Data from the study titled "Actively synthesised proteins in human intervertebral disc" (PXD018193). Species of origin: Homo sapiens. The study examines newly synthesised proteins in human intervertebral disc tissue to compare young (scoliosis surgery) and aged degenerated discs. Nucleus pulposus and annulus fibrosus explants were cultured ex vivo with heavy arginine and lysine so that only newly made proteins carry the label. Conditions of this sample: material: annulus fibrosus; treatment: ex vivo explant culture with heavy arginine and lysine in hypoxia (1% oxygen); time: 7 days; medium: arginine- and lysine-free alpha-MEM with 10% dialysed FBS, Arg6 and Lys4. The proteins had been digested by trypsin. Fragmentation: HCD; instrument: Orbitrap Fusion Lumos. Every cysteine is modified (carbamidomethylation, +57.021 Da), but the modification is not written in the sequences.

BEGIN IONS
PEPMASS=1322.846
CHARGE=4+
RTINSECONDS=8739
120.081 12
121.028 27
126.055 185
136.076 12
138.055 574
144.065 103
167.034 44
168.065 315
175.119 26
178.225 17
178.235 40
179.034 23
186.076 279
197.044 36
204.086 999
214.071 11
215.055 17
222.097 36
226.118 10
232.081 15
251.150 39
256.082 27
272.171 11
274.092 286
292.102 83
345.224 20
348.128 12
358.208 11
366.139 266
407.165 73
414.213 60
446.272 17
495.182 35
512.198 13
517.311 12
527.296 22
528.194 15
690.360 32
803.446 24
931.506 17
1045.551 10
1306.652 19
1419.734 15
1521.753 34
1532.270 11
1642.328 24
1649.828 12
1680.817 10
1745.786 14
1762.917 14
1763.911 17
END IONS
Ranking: no reliable match
Observed mass: 5287.355 Da